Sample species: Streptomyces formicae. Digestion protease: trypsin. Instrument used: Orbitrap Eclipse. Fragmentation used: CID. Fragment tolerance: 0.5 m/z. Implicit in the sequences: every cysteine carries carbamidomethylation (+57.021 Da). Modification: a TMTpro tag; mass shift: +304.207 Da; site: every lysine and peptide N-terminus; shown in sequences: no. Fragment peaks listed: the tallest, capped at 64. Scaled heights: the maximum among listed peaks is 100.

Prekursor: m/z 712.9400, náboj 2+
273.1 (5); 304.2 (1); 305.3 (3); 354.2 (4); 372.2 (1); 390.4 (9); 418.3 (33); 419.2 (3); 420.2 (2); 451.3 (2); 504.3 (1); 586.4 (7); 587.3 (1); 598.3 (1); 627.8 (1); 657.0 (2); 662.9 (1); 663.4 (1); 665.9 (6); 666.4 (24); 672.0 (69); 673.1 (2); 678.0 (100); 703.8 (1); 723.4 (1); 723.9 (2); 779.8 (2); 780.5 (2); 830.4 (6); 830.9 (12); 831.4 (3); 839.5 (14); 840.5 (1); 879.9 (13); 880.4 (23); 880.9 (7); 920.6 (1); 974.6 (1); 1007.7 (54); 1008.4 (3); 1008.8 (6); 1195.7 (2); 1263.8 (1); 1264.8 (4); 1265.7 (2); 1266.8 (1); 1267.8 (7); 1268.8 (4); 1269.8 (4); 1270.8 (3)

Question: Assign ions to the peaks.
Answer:
mz,ion
451.3,y1 +K
839.5,y5
1007.7,y7 +PA
418.3,b1 +L
586.4,b3 +PA
974.6,b7
666.4,b4-NH3
390.4,a1
419.2,b1 13C
587.3,b3 13C
840.5,y5 13C

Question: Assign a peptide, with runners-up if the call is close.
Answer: {"LPAPSGFK": 0.95}

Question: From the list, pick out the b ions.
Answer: b1, b3 and b7.

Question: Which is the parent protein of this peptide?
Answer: Probable cytosol aminopeptidase (pepA, A0A291Q6F0), residues 69 to 76.

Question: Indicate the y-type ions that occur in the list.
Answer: y1, y5 and y7.